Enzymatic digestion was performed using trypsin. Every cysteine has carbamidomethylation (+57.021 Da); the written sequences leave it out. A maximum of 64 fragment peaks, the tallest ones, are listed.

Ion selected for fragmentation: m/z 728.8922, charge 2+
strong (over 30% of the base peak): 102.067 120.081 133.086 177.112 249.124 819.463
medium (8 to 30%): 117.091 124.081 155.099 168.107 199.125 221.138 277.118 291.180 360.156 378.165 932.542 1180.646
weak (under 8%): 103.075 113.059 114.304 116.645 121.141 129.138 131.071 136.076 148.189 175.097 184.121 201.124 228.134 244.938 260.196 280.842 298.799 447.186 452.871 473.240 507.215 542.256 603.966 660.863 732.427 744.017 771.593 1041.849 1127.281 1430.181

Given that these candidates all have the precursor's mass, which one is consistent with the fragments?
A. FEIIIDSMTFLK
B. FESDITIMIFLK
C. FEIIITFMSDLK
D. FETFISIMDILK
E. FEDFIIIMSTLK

The peptide is FETFISIMDILK (D).

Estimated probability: 0.99
Ions assigned:
- imm(F), 120.08
- a2, 249.12
- y7, 819.46
- b2, 277.12
- y8, 932.54
- b3-H2O, 360.16
- b3, 378.17
- y10, 1180.65
- y2, 260.20
- y6, 732.43
- b4-H2O, 507.22
- internal SIMD, 447.19
- internal IMDI, 473.24